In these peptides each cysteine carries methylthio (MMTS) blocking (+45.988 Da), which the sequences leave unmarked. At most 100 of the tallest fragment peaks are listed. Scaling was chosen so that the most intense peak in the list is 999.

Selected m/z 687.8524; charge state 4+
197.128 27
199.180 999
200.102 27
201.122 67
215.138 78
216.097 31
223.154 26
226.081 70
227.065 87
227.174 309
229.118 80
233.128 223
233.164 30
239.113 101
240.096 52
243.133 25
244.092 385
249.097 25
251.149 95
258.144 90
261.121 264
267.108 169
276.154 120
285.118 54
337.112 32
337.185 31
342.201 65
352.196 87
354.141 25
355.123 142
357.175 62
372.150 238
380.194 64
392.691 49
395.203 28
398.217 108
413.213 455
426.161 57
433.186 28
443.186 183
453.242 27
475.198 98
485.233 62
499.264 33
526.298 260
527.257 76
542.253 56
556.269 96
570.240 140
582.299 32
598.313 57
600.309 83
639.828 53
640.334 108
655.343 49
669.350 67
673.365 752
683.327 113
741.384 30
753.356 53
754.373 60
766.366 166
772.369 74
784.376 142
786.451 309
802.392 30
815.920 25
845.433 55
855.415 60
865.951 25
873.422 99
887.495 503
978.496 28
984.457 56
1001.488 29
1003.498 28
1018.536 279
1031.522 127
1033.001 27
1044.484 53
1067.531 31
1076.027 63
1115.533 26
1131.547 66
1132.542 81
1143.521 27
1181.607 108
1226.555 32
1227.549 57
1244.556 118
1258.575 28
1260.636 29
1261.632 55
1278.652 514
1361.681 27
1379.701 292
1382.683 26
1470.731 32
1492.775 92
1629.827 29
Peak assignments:
mz,ion
276.15,y2 +EK
413.21,y3 +H
526.30,y4 +L
673.37,y5 +F
337.19,y5++
786.45,y6 +I
887.50,y7 +T
1018.54,y8 +M
1181.61,y9 +Y
1278.65,y10 +P
639.83,y10++
1379.70,y11 +T
1076.03,y17++
227.17,b2 +II
342.20,b3 +D
598.31,b5 +QQ
1470.73,b12
258.14,y2-H2O
395.20,y3-H2O
582.30,y9-H2O++
1260.64,y10-H2O
1361.68,y11-H2O
1067.53,y17-NH3++
1131.55,y18-NH3++
199.18,a2
197.13,TI-H2O internal
201.12,VT internal
215.14,TI internal
216.10,DQ-CO internal
223.15,LH-CO internal
229.12,ID internal
233.13,PY-CO internal
239.11,TH internal
244.09,DQ internal
249.10,HE-H2O internal
251.15,LH internal
261.12,PY internal
267.11,HE internal
357.18,IDQ internal
372.15,DQQ internal
380.19,LHE internal
398.22,FLH internal
485.23,IDQQ internal
527.26,FLHE internal
753.36,PYMTIF internal
Top candidate: IIDQQTWFTHVTPYMTIFLHEK
Match confidence: 0.99
Mods: none | Calculated mass: 2747.3781 Da | Mass error: +0.9 ppm | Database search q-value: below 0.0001 | Source protein: Elongation factor 3B (HEF3, P53978) | Position in protein: 377-398 | Organism: Saccharomyces cerevisiae | Neutral mass: 2747.380 Da | Order not shown by the fragments: T6-V11, E21-K22

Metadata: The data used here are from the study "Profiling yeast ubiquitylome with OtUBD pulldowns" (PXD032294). Derived from Saccharomyces cerevisiae. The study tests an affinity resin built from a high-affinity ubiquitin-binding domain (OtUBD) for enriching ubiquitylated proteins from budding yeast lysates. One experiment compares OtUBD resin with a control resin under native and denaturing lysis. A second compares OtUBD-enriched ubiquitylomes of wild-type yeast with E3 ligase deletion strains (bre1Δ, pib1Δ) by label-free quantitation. Recorded for this sample: material: whole cell lysate, affinity pulldown eluate; medium: YPD; time: mid-exponential phase. The enzyme used for digestion was trypsin. The instrument in this experiment was Q Exactive.